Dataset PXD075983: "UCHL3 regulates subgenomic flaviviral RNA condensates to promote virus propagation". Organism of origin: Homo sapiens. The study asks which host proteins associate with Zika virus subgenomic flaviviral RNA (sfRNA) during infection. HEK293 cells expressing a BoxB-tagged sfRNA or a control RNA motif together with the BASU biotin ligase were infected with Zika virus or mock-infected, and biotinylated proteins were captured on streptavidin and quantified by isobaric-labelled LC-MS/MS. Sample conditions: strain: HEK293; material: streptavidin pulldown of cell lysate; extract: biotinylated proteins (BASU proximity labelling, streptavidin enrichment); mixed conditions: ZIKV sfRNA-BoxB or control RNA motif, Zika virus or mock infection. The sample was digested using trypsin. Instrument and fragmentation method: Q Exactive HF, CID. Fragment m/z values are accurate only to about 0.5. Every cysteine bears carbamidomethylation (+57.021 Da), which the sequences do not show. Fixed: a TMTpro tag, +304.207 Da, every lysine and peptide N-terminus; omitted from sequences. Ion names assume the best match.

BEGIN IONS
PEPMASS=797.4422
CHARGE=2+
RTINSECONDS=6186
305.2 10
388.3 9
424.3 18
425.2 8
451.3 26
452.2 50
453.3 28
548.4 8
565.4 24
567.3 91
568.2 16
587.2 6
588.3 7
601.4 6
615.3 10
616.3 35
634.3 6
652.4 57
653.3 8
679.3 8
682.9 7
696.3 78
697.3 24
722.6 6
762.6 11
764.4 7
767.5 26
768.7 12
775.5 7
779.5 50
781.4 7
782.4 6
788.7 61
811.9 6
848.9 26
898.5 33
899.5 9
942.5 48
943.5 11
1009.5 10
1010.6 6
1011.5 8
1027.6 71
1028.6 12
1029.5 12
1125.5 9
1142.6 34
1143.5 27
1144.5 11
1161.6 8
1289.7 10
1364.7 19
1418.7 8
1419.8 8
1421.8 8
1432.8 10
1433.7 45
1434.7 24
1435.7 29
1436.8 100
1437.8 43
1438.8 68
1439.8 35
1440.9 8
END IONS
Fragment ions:
m/z 451.3: y1 +K
m/z 565.4: y2 +N
m/z 652.4: y3 +S
m/z 898.5: y5 +VF
m/z 1027.6: y6 +E
m/z 1142.6: y7 +D
m/z 452.2: b1 +F
m/z 567.3: b2 +D
m/z 696.3: b3 +E
m/z 942.5: b5 +VF
m/z 1029.5: b6 +S
m/z 548.4: y2-NH3
m/z 634.3: y3-H2O
m/z 781.4: y4-H2O
m/z 1009.5: y6-H2O
m/z 679.3: b3-NH3
m/z 1011.5: b6-H2O
m/z 424.3: a1
m/z 767.5: a4
m/z 1125.5: b7-H2O or y7-NH3
m/z 788.7: parent-H2O++
m/z 568.2: b2 isotope
m/z 653.3: y3 isotope
m/z 697.3: b3 isotope
m/z 899.5: y5 isotope
m/z 943.5: b5 isotope
m/z 1028.6: y6 isotope
Peptide: FDEVFSNK
Match probability: 99%
Other candidates: nothing close
Modifications: only the fixed ones | Calculated monoisotopic mass: 1592.8696 Da | Error: +0.2 ppm | Share of listed intensity explained: 51% | Source protein: Wings apart-like protein homolog (WAPL, Q7Z5K2) | Protein positions: 20-27 | Species: Homo sapiens | Measured neutral mass: 1592.870 Da | Stretches of unproven order: V4-F5